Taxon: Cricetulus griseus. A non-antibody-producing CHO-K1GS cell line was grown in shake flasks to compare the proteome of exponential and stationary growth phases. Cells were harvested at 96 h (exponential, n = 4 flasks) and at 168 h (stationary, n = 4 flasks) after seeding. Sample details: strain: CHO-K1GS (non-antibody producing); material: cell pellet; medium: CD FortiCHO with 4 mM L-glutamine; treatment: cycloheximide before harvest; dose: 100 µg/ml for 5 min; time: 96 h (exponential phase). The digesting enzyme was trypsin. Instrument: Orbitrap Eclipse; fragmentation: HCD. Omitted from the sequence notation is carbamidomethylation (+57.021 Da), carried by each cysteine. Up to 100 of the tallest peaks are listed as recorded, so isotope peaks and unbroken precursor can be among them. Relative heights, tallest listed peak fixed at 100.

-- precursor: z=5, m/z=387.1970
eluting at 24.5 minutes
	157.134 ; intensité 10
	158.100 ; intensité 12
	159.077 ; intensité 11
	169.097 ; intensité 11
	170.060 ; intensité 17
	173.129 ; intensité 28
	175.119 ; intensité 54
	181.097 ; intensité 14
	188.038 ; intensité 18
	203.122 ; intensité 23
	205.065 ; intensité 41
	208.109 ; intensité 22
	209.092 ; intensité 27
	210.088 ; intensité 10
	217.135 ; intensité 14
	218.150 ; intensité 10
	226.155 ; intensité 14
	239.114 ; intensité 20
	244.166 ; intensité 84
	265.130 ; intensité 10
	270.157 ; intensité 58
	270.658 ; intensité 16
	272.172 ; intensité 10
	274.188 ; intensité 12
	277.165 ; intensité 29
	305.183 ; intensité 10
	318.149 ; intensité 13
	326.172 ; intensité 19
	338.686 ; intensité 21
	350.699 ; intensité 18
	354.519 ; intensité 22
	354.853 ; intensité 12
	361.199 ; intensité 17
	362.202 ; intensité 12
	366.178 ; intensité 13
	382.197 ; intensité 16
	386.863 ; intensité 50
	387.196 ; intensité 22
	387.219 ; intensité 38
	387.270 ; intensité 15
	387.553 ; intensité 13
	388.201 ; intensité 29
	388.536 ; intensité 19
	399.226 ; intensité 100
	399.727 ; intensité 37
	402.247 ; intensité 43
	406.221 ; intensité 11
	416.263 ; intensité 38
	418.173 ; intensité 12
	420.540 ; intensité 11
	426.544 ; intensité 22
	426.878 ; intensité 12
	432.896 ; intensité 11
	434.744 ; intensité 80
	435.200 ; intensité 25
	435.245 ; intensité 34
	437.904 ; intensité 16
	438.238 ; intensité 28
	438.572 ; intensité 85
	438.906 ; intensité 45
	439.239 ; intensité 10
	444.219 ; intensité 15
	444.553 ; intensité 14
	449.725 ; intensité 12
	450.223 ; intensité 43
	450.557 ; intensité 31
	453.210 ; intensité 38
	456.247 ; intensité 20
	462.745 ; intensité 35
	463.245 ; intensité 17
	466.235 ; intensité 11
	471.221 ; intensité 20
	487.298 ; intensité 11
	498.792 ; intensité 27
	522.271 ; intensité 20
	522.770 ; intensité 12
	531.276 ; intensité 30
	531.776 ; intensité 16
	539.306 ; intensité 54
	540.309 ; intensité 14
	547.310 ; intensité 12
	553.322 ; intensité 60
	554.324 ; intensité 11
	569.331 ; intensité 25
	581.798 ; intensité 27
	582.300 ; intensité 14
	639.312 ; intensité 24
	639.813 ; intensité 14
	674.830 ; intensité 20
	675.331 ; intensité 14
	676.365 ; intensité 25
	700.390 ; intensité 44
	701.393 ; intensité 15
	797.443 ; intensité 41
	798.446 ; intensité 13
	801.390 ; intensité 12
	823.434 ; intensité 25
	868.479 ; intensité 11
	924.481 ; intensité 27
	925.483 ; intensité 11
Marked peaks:
m/z 175.12: y1 +R
m/z 274.19: y2 +V
m/z 402.25: y3 +Q
m/z 539.31: y4 +H
m/z 270.16: y4^2
m/z 676.37: y5 +H
m/z 338.69: y5^2
m/z 823.43: y6 +F
m/z 924.48: y7 +T
m/z 462.75: y7^2
m/z 531.28: y8^2 +H
m/z 354.52: y8^3
m/z 581.80: y9^2 +T
m/z 639.31: y10^2 +D
m/z 426.54: y10^3
m/z 674.83: y11^2 +A
m/z 450.22: y11^3
m/z 471.22: b5
m/z 208.11: b2-H2O
m/z 209.09: b2-NH3
m/z 265.13: b3-H2O
m/z 366.18: b4-H2O
m/z 453.21: b5-H2O
m/z 387.20: precursor^5
m/z 456.25: internal-PGTSL
m/z 270.66: y4^2 isotope
m/z 354.85: y8^3 isotope
m/z 426.88: y10^3 isotope
m/z 450.56: y11^3 isotope
m/z 463.25: y7^2 isotope
m/z 531.78: y8^2 isotope
m/z 540.31: y4 isotope
m/z 582.30: y9^2 isotope
m/z 639.81: y10^2 isotope
m/z 675.33: y11^2 isotope
m/z 925.48: y7 isotope
Leading candidate: QPGTSLADTHTFHHQVR
Certainty: 0.99
Formula: C83H126N28O26 | Theoretical neutral mass: 1930.9398 Da | Explained intensity: 36% | Cleavages seen: 12 of 16 | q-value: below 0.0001 | Measured neutral mass: 1930.949 Da | Residues the ladder does not order: Q1-S5
Probable second peptide in the scan: YKAPFHQLR, 3+, precursor 387.22. Ions: y3 416.26, y4 553.32, y5 700.39, y6 797.44, y7 868.48